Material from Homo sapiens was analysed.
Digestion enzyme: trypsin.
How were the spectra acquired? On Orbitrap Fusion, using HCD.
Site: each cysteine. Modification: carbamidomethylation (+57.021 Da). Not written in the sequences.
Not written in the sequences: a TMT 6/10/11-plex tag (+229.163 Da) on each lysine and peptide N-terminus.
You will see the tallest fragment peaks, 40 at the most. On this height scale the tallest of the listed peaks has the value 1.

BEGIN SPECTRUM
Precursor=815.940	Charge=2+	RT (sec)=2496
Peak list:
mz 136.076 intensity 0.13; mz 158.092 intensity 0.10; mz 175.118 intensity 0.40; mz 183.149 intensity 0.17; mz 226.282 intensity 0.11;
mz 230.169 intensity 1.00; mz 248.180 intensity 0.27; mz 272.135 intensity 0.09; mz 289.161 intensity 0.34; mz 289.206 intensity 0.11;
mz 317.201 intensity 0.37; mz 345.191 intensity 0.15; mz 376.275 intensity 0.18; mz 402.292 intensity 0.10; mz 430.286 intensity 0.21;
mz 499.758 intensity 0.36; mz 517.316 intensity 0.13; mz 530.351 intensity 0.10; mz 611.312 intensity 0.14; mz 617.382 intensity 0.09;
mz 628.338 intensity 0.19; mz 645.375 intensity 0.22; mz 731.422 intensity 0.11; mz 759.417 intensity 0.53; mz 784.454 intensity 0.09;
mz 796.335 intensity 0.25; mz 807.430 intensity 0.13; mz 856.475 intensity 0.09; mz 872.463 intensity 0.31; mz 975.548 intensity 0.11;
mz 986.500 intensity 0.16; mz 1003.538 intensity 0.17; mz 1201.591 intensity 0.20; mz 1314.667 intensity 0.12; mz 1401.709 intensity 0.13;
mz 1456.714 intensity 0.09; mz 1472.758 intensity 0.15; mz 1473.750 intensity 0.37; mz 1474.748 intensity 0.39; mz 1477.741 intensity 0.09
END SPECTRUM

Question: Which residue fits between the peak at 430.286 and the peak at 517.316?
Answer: The spacing comes out at 87.030. That corresponds to serine (S), residue mass 87.032.

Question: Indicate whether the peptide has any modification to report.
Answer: Modifications to report: none.

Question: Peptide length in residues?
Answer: Residues: 12.

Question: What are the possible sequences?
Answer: SISQNPFPIENR
Confidence: confident
Alternative assignments: none in contention

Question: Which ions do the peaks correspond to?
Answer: y1 175.118 | y2 289.161 | y5 628.338 | y7 872.463 | y8 986.500 | y10 1201.591 | y11 1314.667 | b1 317.201 | b2 430.286 | b3 517.316 | b4 645.375 | b5 759.417 | b6 856.475 | b7 1003.538 | y1-NH3 158.092 | y2-NH3 272.135 | y5-NH3 611.312 | a1 289.206 | a2 402.292 | a4 617.382 | a5 731.422 | a7 975.548 | p-NH3++ 807.430 | cleaved tag 230.169

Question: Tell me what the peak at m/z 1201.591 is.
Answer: What appears at m/z 1201.591 is y10, namely the last 10 residues (SQNPFPIENR), charge 1+.

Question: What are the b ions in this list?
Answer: b1, b2, b3, b4, b5, b6 and b7.

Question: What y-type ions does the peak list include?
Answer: y1, y2, y5, y7, y8, y10 and y11.

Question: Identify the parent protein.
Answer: Nuclear protein localization protein 4 homolog (NPLOC4, Q8TAT6), residues 465 to 476.